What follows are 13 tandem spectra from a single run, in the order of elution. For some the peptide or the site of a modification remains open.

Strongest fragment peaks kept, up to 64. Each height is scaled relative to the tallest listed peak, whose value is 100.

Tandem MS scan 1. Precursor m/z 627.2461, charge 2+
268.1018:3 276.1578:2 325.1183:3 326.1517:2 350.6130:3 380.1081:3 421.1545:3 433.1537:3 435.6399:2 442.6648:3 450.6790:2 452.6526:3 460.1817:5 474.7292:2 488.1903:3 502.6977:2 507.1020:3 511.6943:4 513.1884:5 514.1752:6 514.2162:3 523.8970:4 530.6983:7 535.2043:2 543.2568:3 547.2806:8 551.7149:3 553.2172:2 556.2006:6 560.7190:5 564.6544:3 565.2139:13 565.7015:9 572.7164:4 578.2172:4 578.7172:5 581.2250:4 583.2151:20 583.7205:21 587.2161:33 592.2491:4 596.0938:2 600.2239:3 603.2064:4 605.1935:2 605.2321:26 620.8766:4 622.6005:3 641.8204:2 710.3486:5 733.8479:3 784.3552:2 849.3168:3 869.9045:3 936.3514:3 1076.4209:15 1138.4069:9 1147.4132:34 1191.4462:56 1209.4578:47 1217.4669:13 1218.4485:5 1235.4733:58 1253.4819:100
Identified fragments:
mz,ion
276.16,y2
547.28,y4
560.72,y9-H2O^2
710.35,y5
849.32,y6
936.35,y7
1253.48,precursor
Peptide: DTTSDYDREK + an aluminium ion in place of three protons (+23.958 Da) (site open)
Confidence in the match: 40%
Alternative assignments: none in contention
Measured neutral mass: 1252.478 Da

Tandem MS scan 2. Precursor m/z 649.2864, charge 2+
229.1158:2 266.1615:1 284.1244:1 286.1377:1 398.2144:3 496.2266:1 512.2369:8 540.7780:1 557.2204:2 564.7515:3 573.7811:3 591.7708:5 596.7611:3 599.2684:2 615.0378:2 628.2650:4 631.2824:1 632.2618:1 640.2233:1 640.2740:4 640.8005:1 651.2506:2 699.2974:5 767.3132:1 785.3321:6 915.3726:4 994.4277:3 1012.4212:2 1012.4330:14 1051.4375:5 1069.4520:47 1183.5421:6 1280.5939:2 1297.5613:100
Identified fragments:
mz,ion
229.12,b2
266.16,y2-H2O
284.12,GPE internal
286.14,b3
398.21,y3
512.24,b5
591.77,y11^2
599.27,b6
628.27,y5
640.27,precursor-H2O^2
699.30,y6
767.31,b8-H2O
785.33,b8
915.37,y8
994.43,y9-H2O
1012.43,y9
1051.44,y10-H2O
1069.45,y10
1297.56,precursor
Peptide: DLGPESADN[+0.9840]NHK
Confidence in the match: 90%
Alternative assignments: DLGPESADNN[+0.9840]HK (5%)
Mods: deamidation on N9
Cleavages seen: 9 of 11
Protein's organism: Akkermansia muciniphila
Measured neutral mass: 1296.558 Da

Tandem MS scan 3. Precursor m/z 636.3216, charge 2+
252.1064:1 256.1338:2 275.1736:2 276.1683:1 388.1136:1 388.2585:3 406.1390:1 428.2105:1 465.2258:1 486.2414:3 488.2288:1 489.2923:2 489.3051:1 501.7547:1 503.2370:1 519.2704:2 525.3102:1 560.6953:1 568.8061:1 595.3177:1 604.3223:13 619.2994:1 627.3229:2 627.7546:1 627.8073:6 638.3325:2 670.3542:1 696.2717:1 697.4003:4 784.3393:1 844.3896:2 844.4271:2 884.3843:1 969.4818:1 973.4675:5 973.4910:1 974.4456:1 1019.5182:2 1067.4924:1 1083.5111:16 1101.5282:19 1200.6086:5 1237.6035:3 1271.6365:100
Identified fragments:
mz,ion
275.17,y3
388.26,y4
428.21,b4
489.31,y5
604.32,precursor-CH4SO^2
627.32,precursor-H2O^2
627.81,precursor-NH3^2
697.40,y7
844.43,y8
884.38,b8
973.47,y9
1083.51,y10-H2O
1101.53,y10
1200.61,y11
1271.64,precursor
Peptide: AVQEM[+15.9949]AHTLAGK
Confidence in the match: 99%
Alternative assignments: none in contention
Mods: oxidation on M5
Cleavages seen: 8 of 11
Protein's organism: Akkermansia muciniphila
Measured neutral mass: 1270.629 Da

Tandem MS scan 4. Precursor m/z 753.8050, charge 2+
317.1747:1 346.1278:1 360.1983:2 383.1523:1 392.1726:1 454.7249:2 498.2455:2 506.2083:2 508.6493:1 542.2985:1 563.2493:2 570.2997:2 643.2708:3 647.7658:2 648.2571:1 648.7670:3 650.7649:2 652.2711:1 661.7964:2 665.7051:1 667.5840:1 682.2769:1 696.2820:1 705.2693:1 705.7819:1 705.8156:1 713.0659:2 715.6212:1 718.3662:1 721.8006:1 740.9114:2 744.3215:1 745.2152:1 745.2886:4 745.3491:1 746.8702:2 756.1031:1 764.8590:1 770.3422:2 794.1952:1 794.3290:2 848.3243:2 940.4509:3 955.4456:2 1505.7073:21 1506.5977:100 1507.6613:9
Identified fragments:
mz,ion
506.21,y4
643.27,y5
647.77,y11^2
696.28,y12-H2O^2
705.27,y12^2
745.29,precursor-NH3^2
1506.60,precursor
Peptide: PDSGEQSYHGC[+57.0215]NR
Confidence in the match: 65%
Alternative assignments: none in contention
Measured neutral mass: 1505.595 Da

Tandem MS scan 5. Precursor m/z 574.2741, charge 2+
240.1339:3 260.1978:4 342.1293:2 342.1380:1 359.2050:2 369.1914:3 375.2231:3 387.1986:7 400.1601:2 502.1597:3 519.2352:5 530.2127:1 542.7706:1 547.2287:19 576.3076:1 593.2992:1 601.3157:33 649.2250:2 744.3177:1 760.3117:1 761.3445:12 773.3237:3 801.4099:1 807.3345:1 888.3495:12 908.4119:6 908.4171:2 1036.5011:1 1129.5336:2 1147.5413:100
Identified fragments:
mz,ion
240.13,b2
260.20,y2
342.13,PED internal
359.21,a3
369.19,b3-H2O
375.22,y3
387.20,b3
502.16,C[+57.0215]PED internal
519.24,a4
530.21,b4-NH3
547.23,b4
601.32,y5
744.32,y6-NH3
761.34,y6
773.32,b6
888.35,b7
908.42,y7
1036.50,y8
1147.54,precursor
Peptide: [-18.0106]-EKFC[+57.0215]PEDLK
Confidence in the match: 85%
Alternative assignments: none in contention
Mods: cyclisation to pyroglutamate on the N-terminus and carbamidomethylation on C4
Cleavages seen: 6 of 8
Protein's organism: Akkermansia muciniphila
Measured neutral mass: 1146.534 Da

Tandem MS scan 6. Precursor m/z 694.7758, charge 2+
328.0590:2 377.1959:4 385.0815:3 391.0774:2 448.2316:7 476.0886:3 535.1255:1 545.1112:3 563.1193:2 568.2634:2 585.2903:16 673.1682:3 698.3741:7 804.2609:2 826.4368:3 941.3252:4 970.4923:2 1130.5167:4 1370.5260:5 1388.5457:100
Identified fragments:
mz,ion
377.20,y3
391.08,a3
448.23,y4
476.09,b4
535.13,a5
545.11,b5-H2O
563.12,b5
568.26,y5-NH3
585.29,y5
673.17,b6-H2O
698.37,y6
804.26,b7
826.44,y7
941.33,b8
970.49,y9
1130.52,y10
1388.55,precursor
Peptide: C[+39.9949]DC[+57.0215]GSQLHAAMR
Confidence in the match: 75%
Alternative assignments: none in contention
Measured neutral mass: 1387.537 Da

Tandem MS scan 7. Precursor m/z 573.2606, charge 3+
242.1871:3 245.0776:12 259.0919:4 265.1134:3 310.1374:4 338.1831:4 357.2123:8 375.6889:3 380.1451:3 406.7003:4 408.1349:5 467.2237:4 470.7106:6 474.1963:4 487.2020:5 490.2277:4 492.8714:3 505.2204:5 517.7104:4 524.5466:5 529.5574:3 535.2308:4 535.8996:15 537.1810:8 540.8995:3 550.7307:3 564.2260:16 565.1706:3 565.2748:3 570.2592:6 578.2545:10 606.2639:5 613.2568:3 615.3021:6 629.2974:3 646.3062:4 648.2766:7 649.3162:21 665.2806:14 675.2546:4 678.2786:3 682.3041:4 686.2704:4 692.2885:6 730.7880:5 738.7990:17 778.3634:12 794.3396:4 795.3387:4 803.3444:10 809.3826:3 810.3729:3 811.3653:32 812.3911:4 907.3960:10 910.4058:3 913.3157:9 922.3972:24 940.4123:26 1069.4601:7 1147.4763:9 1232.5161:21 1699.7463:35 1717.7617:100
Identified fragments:
mz,ion
242.19,b2
338.18,y2
357.21,b3
467.22,y3
470.71,y7^2
474.20,EFS[-18.0106]Q internal
535.23,y8^2
537.18,DEYE internal
578.25,y4-NH3
649.32,b5
738.80,y11^2
778.36,b6
794.34,y6-NH3
795.34,y6-NH3 iso1
811.37,y6
907.40,b7
922.40,y7-H2O
940.41,y7
1069.46,y8
1232.52,y9
1717.76,precursor
Peptide: LKDEYEEFS[-18.0106]QEYR
Confidence in the match: 50%
Alternative assignments: none in contention
Measured neutral mass: 1716.760 Da

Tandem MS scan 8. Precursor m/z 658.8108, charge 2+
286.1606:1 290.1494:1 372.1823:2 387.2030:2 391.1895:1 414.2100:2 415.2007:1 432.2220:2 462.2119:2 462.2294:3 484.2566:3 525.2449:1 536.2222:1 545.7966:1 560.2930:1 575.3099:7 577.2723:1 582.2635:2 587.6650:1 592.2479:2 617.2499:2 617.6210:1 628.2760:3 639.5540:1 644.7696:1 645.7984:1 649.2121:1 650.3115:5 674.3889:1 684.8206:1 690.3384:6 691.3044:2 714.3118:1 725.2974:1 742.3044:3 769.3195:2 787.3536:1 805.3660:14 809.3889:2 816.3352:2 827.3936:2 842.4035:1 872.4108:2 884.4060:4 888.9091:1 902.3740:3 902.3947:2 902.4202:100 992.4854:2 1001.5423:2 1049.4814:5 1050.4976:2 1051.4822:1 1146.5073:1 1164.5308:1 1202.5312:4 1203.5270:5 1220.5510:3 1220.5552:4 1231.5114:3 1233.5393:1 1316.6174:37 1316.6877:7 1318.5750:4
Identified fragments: nothing assigned
Peptide: unidentified
Measured neutral mass: 1315.607 Da

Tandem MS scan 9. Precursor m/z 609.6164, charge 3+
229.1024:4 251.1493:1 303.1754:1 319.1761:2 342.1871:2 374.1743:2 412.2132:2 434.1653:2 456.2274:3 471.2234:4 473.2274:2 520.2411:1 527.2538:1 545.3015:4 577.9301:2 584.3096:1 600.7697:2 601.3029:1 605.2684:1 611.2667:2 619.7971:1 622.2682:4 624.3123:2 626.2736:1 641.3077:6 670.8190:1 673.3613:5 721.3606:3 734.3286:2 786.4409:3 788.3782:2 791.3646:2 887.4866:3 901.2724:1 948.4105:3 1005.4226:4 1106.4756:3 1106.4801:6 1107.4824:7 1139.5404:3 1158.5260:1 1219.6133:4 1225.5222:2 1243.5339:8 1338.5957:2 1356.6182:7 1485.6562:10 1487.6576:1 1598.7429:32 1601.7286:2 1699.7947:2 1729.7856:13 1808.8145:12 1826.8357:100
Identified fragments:
mz,ion
229.10,b2
251.15,LH internal
319.18,y3
342.19,b3
374.17,MIE internal
456.23,y4
471.22,b4
520.24,b9^2
584.31,b5
622.27,y11^2
641.31,y6
721.36,b6
734.33,y13-H2O^2
788.38,y7
791.36,y14-NH3^2
948.41,y8
1005.42,y9
1106.48,y10
1107.48,y10 iso1
1225.52,y11-H2O
1243.53,y11
1338.60,y12-H2O
1356.62,y12
1485.66,y13
1598.74,y14
1729.79,y15
1826.84,precursor
Peptide: PMIELHTGC[+57.0215]FANHSGR
Confidence in the match: 99%
Alternative assignments: none in contention
Mods: carbamidomethylation on C9
Cleavages seen: 12 of 15
Protein's organism: Akkermansia muciniphila
Measured neutral mass: 1825.827 Da

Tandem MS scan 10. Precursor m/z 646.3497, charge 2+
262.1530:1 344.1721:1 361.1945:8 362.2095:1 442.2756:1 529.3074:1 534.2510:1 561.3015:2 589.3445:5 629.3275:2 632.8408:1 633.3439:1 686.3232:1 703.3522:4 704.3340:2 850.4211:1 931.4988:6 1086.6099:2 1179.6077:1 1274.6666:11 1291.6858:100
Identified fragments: nothing assigned
Peptide: no confident match
Measured neutral mass: 1290.685 Da

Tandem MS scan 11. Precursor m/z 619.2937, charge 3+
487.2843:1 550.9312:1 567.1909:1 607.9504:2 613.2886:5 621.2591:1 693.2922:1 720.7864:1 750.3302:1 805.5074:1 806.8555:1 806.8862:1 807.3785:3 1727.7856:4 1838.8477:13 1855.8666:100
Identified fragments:
mz,ion
487.28,y4
613.29,precursor-H2O^3
750.33,y14^2
806.86,b15^2
806.89,y15^2
1727.79,y16
1855.87,precursor
Peptide: KDIFAELGLGGDDDKPK with a calcium ion in place of two protons (+37.947 Da) (unlocalised)
Confidence in the match: 40%
Alternative assignments: none in contention
Measured neutral mass: 1854.859 Da

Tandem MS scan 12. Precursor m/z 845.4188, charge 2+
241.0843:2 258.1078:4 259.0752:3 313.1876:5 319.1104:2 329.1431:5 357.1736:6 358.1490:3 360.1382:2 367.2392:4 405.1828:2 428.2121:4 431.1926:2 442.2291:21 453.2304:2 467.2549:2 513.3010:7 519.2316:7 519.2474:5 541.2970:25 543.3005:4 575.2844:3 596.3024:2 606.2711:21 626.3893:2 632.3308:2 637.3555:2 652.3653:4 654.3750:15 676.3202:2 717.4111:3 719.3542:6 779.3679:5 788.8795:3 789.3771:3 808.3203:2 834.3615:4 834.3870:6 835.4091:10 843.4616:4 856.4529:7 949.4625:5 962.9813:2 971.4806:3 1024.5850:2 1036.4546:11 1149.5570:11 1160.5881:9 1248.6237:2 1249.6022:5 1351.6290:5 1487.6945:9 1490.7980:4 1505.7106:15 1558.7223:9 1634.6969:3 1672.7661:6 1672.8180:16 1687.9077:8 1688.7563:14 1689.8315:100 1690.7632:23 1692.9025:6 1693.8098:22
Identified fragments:
mz,ion
313.19,b3
329.14,AQE internal
357.17,QEV internal
428.21,AQEV internal
431.19,LW[+15.9949]D internal
442.23,b4
513.30,a5
519.25,y4
541.30,b5
575.28,y9^2
606.27,y5
626.39,a6
637.36,b6-NH3
654.38,b6
719.35,y6
788.88,y13^2
789.38,y13^2 iso1
834.39,y7
856.45,b7
971.48,b8
1036.45,y8
1149.56,y9
1248.62,y10
1487.69,y12-H2O
1505.71,y12
1558.72,y13-H2O
1689.83,precursor
Peptide: LAQEVLW[+15.9949]DISNEEK
Confidence in the match: 90%
Alternative assignments: none in contention
Mods: oxidation on W7
Cleavages seen: 10 of 13
Protein's organism: Akkermansia muciniphila
Measured neutral mass: 1688.823 Da

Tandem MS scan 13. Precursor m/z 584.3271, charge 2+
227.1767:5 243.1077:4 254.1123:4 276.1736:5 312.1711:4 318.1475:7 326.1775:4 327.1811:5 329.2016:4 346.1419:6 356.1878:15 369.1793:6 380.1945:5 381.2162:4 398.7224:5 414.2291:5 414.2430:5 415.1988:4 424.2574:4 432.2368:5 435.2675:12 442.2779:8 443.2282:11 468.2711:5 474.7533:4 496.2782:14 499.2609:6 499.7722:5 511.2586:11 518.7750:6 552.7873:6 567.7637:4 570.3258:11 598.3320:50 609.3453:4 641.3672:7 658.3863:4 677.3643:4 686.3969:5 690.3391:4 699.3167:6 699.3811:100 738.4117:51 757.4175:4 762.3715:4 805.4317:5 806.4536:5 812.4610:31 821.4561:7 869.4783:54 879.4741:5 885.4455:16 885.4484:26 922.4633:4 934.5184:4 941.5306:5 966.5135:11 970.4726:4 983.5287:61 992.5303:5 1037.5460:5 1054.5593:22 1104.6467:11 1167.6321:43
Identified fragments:
mz,ion
243.11,ANG internal
356.19,b4
435.27,y3
518.78,y9-H2O^2
570.33,b6
598.33,y4
699.38,y5
812.46,y6
869.48,y7
966.51,y8-NH3
983.53,y8
1037.55,y9-NH3
1054.56,y9
Peptide: LANGLTYFIR
Confidence in the match: 99%
Alternative assignments: none in contention
Mods: none
Cleavages seen: 7 of 9
Protein's organism: Akkermansia muciniphila
Measured neutral mass: 1166.640 Da

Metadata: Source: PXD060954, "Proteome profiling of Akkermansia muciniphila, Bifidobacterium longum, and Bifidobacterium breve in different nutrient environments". The sample material stems from Akkermansia muciniphila ATCC BAA-835. The study asks how glycans shape growth and protein expression of Akkermansia muciniphila, Bifidobacterium breve and Bifidobacterium longum in monoculture and pairwise co-culture. Cultures were grown anaerobically for 24 h in BHI base medium alone or with glucose + N-acetylglucosamine, mucin or arabinoxylan, with three biological replicates each, and analysed by label-free proteomics. Sample details: strain: ATCC BAA-835; treatment: monoculture; medium: BHI base medium; material: cell pellet; time: 24 h. Proteins were cut into peptides with trypsin. Tandem mass spectra were obtained on timsTOF Pro.